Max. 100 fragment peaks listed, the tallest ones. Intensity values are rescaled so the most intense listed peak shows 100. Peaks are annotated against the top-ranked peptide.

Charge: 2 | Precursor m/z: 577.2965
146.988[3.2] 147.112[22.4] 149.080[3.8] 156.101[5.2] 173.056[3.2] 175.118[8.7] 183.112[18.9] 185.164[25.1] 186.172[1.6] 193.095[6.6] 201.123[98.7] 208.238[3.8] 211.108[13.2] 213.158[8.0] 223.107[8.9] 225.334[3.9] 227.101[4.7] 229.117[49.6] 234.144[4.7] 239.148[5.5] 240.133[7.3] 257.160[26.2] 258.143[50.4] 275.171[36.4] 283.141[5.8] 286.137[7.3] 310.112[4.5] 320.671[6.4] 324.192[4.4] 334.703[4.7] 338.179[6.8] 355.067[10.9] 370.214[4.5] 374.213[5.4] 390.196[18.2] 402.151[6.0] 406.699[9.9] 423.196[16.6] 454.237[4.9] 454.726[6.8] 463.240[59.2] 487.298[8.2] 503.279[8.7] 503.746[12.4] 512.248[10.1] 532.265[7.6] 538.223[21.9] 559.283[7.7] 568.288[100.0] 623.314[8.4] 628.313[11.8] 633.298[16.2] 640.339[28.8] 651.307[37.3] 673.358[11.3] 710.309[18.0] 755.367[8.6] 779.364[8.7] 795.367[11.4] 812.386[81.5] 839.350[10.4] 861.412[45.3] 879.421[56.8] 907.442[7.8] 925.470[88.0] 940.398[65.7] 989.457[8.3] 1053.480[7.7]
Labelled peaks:
147.112: y1
275.171: y2
390.196: y3
503.279: y4
640.339: y5
320.671: y5++
755.367: y6
812.386: y7
406.699: y7++
925.470: y8
463.240: y8++
229.117: b2
651.307: b6
879.421: b8
257.160: y2-H2O
258.143: y2-NH3
623.314: y5-NH3
795.367: y7-NH3
454.237: y8-H2O++
454.726: y8-NH3++
211.108: b2-H2O
324.192: b3-H2O
633.298: b6-H2O
861.412: b8-H2O
989.457: b9-H2O
201.123: a2
568.288: precursor-H2O++
173.056: int. GD
185.164: int. VL-CO
213.158: int. VL
286.137: int. LGD
310.112: int. GDH
423.196: int. LGDH
Shortlist:
* EVLGDHIDQK (confident)
PTMs: none
Chemical formula: C49H80N14O18
Backbone bonds with an ion: 8 of 9
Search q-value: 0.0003
Observed mass: 1152.578 Da

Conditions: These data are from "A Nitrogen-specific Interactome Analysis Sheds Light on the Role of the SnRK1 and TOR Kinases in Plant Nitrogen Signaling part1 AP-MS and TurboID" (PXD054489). Organism of origin: Arabidopsis thaliana. Recorded for this sample: strain: PSB-D cell culture; material: cell suspension culture cells. Digest: trypsin. The data come from Q Exactive.